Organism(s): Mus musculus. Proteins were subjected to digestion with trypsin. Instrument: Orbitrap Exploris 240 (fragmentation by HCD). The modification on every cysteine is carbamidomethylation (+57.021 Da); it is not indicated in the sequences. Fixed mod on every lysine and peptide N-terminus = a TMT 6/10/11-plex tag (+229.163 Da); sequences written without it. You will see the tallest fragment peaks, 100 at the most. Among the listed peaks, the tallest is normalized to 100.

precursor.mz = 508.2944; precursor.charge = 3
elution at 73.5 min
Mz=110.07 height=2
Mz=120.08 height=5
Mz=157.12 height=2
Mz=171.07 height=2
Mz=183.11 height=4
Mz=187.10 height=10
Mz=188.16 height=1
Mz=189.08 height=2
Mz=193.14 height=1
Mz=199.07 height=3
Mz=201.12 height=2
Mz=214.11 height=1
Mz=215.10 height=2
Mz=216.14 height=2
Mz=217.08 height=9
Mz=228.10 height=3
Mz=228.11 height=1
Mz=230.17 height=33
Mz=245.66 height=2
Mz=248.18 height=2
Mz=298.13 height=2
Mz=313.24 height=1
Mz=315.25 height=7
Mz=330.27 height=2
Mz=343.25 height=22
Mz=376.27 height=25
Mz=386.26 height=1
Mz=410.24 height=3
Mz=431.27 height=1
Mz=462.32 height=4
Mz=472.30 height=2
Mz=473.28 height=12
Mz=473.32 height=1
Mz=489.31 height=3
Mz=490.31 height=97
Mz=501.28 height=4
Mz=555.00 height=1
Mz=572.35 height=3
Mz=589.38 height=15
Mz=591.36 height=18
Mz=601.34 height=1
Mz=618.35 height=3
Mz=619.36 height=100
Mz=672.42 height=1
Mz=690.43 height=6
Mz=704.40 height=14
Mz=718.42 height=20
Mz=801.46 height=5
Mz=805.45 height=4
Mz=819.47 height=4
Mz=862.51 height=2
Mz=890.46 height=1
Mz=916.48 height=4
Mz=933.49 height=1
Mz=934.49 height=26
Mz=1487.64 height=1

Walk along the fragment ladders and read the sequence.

Neutral mass 1521.861 Da (precursor m/z 508.2944, 3+).

y fragments, read from the C-terminus, starting with one water and one proton (19.018):
y1 376.27: +357.25 = K(+229.16)
y2 490.31: +114.04 = N
y3 589.38: +99.07 = V
y4 704.40: +115.02 = D
y5 805.45: +101.05 = T
MH+ - last y ion: 717.42 = an unread stretch

b ions in order from the N-terminus, measured from a proton (1.007):
b1 343.25: +342.24 = L/I with the terminal +229.16
b3 619.36: +276.11 = a gap (could be E + F, in either order)
b4 718.42: +99.06 = V
b5 819.47: +101.05 = T
b6 934.49: +115.02 = D
MH+ minus water minus the last b ion: 570.37 = an unread stretch

Result: L<276.11>VTDVNK, incomplete where a mass is shown. Mass does not tell L from I, so L stands for either.

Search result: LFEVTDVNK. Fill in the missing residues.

Gap 276.11 -> FE (276.111)
The peptide's calculated mass is 1521.881 Da.

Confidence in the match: very strong, 99%
Assigned peaks: 120.08 -> immonium F | 183.11 -> int. VT-H2O | 187.10 -> int. DV-CO | 189.08 -> int. TD-CO | 199.07 -> int. TD-H2O | 201.12 -> int. VT | 214.11 -> int. VN | 215.10 -> int. DV | 217.08 -> int. TD | 230.17 -> tag ion | 245.66 -> y2++ | 315.25 -> a1 | 343.25 -> b1 | 376.27 -> y1 | 462.32 -> a2 | 472.30 -> b2-H2O | 473.28 -> y2-NH3 | 490.31 -> y2 | 572.35 -> y3-NH3 | 589.38 -> y3 | 591.36 -> a3 | 601.34 -> b3-H2O | 619.36 -> b3 | 690.43 -> a4 | 704.40 -> y4 | 718.42 -> b4 | 801.46 -> b5-H2O | 805.45 -> y5 | 819.47 -> b5 | 916.48 -> b6-H2O | 934.49 -> b6